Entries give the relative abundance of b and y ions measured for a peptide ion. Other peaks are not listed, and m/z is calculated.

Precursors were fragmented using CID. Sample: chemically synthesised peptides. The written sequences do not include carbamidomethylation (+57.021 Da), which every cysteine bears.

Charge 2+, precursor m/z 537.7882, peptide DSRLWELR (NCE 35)
175.1190	0.03 [y1]
288.2030	0.30 [y2]
359.1674	0.01 [b3]
417.2456	0.02 [y3]
436.7587	0.02 [y6^2+]
472.2514	0.01 [b4]
480.2747	1.00 [y7^2+]
603.3250	0.04 [y4]
658.3307	0.02 [b5]
716.4090	0.05 [y5]
787.3734	0.26 [b6]
900.4574	0.04 [b7]

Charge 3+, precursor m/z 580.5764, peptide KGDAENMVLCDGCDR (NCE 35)
175.1190	0.04 [y1]
186.5975	0.01 [b4^2+]
225.5919	0.03 [y3^2+]
251.1188	0.03 [b5^2+]
254.1026	0.02 [y4^2+]
290.1459	0.06 [y2]
301.1506	0.02 [b3]
308.1403	0.02 [b6^2+]
311.6161	0.08 [y5^2+]
372.1878	0.05 [b4]
373.6605	0.14 [b7^2+]
391.6314	0.67 [y6^2+]
423.1947	0.76 [b8^2+]
448.1735	1.00 [y7^2+]
450.1765	0.15 [y3]
479.7368	0.89 [b9^2+]
497.7077	0.09 [y8^2+]
501.2303	0.10 [b5]
507.1980	0.45 [y4]
559.7521	0.90 [b10^2+]
563.2279	0.28 [y9^2+]
615.2733	0.12 [b6]
617.2656	0.44 [b11^2+]
620.2494	0.05 [y10^2+]
622.2250	0.73 [y5]
645.7763	0.15 [b12^2+]
684.7707	0.03 [y11^2+]
720.2892	0.10 [y12^2+]
725.7916	0.05 [b13^2+]
746.3138	0.74 [b7]
777.8027	0.06 [y13^2+]
782.2556	0.98 [y6]
783.3051	0.48 [b14^2+]
806.3134	0.08 [y14^2+]
845.3822	0.87 [b8]
895.3397	0.61 [y7]
958.4662	0.29 [b9]
994.4081	0.04 [y8]
1118.4969	0.02 [b10]

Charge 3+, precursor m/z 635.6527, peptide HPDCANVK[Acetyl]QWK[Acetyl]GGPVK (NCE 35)
229.1421	0.01 [y5^2+]
235.1190	0.02 [b2]
246.1812	0.01 [y2]
314.1949	0.02 [y6^2+]
343.2340	0.08 [y3]
348.1319	0.01 [b6^2+]
397.6661	0.06 [b7^2+]
400.2554	0.06 [y4]
407.2345	0.08 [y7^2+]
457.2769	0.33 [y5]
471.2638	0.10 [y8^2+]
482.7189	0.29 [b8^2+]
510.1765	0.03 [b4]
546.7482	0.09 [b9^2+]
556.3166	0.13 [y9^2+]
581.2137	0.04 [b5]
605.8508	0.07 [y10^2+]
627.3824	0.22 [y6]
662.8723	0.02 [y11^2+]
695.2566	0.09 [b6]
724.8406	0.38 [b11^2+]
753.3513	0.14 [b12^2+]
778.4061	0.03 [y13^2+]
781.8621	0.15 [b13^2+]
794.3250	0.14 [b7]
813.4617	0.25 [y7]
830.3884	0.04 [b14^2+]
835.9196	0.04 [y14^2+]
879.9227	1.00 [b15^2+]
884.4460	0.02 [y15^2+]
941.5203	0.30 [y8]
964.4305	0.07 [b8]
1092.4891	0.04 [b9]
1111.6259	0.04 [y9]
1278.5684	0.02 [b10]

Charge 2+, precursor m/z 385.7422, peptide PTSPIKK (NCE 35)
147.1128	0.28 [y1]
199.1077	0.35 [b2]
243.1759	0.02 [y4^2+]
275.2078	0.09 [y2]
286.1397	0.10 [b3]
312.6894	0.02 [b6^2+]
337.2158	0.05 [y6^2+]
388.2918	0.02 [y3]
485.3446	0.32 [y4]
496.2766	0.20 [b5]
572.3766	1.00 [y5]
624.3715	0.39 [b6]
673.4243	0.43 [y6]

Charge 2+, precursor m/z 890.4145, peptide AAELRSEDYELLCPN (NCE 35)
390.1442	0.41 [y3]
503.2282	0.04 [y4]
541.3093	0.02 [b5]
582.7620	0.01 [b10^2+]
616.3123	0.09 [y5]
639.3041	0.06 [b11^2+]
695.8461	0.09 [b12^2+]
745.3549	0.07 [y6]
757.3839	0.04 [b7]
775.8614	0.27 [b13^2+]
819.3774	0.01 [y13^2+]
824.3878	0.07 [b14^2+]
872.4108	0.08 [b8]
908.4182	0.02 [y7]
1023.4452	0.01 [y8]
1035.4741	0.11 [b9]
1164.5167	0.20 [b10]
1239.5198	0.02 [y10]
1277.6008	0.21 [b11]
1390.6849	1.00 [b12]
1550.7156	0.83 [b13]

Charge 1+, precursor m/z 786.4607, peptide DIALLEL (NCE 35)
229.1183	0.01 [b2]
300.1554	0.09 [b3]
374.2286	0.02 [y3]
413.2395	0.25 [b4]
487.3126	0.04 [y4]
526.3235	0.49 [b5]
558.3497	0.06 [y5]
655.3661	1.00 [b6]
671.4338	0.02 [y6]

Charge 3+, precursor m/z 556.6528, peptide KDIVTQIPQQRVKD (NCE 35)
228.6445	0.02 [b4^2+]
244.1292	0.02 [b2]
262.1397	0.02 [y2]
343.1976	0.02 [b6^2+]
357.2133	0.03 [b3]
361.2082	0.02 [y3]
435.7432	0.37 [y7^2+]
456.2816	0.05 [b4]
492.2853	0.07 [y8^2+]
512.2953	0.08 [b9^2+]
517.3093	0.04 [y4]
606.8384	0.14 [y10^2+]
645.3679	0.03 [y5]
654.3751	0.02 [b11^2+]
656.3726	0.13 [y11^2+]
685.3879	0.20 [b6]
703.9094	0.05 [b12^2+]
712.9146	0.24 [y12^2+]
767.9568	0.04 [b13^2+]
770.4281	1.00 [y13^2+]
773.4265	0.01 [y6]
798.4720	0.14 [b7]
870.4792	0.27 [y7]
983.5632	0.02 [y8]

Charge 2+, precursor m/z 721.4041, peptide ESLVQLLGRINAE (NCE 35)
330.1660	0.02 [b3]
429.2344	0.04 [b4]
443.2613	0.19 [y8^2+]
446.2245	0.03 [y4]
498.7955	0.10 [b9^2+]
507.2906	0.01 [y9^2+]
555.3375	0.09 [b10^2+]
556.8248	0.09 [y10^2+]
557.2930	0.05 [b5]
602.3256	0.11 [y5]
612.3589	0.04 [b11^2+]
613.3668	0.04 [y11^2+]
647.8775	0.48 [b12^2+]
656.8828	1.00 [y12^2+]
659.3471	0.46 [y6]
670.3770	0.11 [b6]
772.4312	0.18 [y7]
783.4611	0.22 [b7]
840.4825	0.06 [b8]
885.5153	0.14 [y8]
996.5837	0.22 [b9]
1013.5738	0.16 [y9]
1112.6422	0.04 [y10]

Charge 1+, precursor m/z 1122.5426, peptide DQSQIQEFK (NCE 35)
423.2238	0.08 [y3]
459.1834	0.09 [b4]
551.2824	0.37 [y4]
572.2675	0.25 [b5]
664.3665	0.41 [y5]
700.3260	0.09 [b6]
792.4250	0.11 [y6]
829.3687	0.32 [b7]
879.4570	0.43 [y7]
976.4371	0.19 [b8]
1007.5156	1.00 [y8]

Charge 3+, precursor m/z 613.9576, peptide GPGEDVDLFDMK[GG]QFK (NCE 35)
212.1030	0.03 [b3]
294.1812	0.12 [y2]
332.6925	0.03 [y4^2+]
341.1456	0.14 [b4]
398.2127	0.25 [y5^2+]
422.2398	0.14 [y3]
456.1725	0.30 [b5]
529.2604	0.41 [y7^2+]
555.2409	0.08 [b6]
585.8024	0.37 [y8^2+]
643.3159	0.17 [y9^2+]
664.3777	0.28 [y4]
670.2679	0.23 [b7]
692.8501	0.16 [y10^2+]
709.8165	0.05 [b12^2+]
750.3636	0.58 [y11^2+]
773.8458	0.07 [b13^2+]
783.3519	0.46 [b8]
795.4182	0.20 [y5]
814.8849	0.18 [y12^2+]
843.3956	1.00 [y13^2+]
847.3799	0.07 [b14^2+]
910.4451	0.41 [y6]
930.4203	0.15 [b9]
1045.4473	0.17 [b10]
1057.5135	0.12 [y7]
1170.5975	0.02 [y8]
1176.4878	0.02 [b11]
1285.6245	0.01 [y9]